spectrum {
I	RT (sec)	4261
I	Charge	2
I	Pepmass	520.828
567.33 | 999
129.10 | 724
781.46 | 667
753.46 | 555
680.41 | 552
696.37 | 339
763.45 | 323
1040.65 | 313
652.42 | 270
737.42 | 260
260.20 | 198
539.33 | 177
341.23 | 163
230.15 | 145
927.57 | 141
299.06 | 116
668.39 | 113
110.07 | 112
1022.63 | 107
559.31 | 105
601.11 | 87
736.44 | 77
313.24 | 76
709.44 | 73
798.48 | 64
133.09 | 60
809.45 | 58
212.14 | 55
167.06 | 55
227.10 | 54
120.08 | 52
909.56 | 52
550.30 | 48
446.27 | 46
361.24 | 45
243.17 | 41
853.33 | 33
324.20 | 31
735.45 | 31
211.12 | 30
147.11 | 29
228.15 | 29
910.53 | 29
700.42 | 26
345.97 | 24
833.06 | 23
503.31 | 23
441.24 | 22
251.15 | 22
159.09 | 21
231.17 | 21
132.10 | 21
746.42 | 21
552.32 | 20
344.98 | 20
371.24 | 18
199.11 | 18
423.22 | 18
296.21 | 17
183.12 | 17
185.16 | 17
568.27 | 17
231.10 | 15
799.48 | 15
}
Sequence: RALPELTKL
Assignment confidence: about even
Not ruled out: RAIPELTKL - about even
Measured neutral mass: 1039.641 Da
Labelled peaks (top candidate):
567.33 b5
781.46 b7
753.46 a7
680.41 b6
763.45 b7-H2O
1040.65 precursor
652.42 a6
260.20 y2
539.33 a5
341.23 b3
230.15 internal TK
313.24 a3
212.14 internal TK-H2O
227.10 internal PE
909.56 b8
550.30 b5-NH3
446.27 b8-H2O^2
361.24 y3
243.17 y2-NH3
324.20 b3-NH3
211.12 b2-NH3
228.15 b2
700.42 y6
441.24 internal PELT
132.10 y1
199.11 internal PE-CO

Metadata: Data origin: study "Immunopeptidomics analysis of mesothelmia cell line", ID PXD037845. Species: Homo sapiens. Cryomilled cells lysed in IGEPAL buffer; HLA-I complexes captured with W6/32 antibody, eluted with 10% acetic acid, RP-HPLC fractionated into 48 fractions concatenated to 10; nanoLC C18 Orbitrap Fusion DDA, HCD, no enzyme. Keep in mind that nobody digested this sample with a protease before measuring it. MS instrument: Orbitrap Fusion.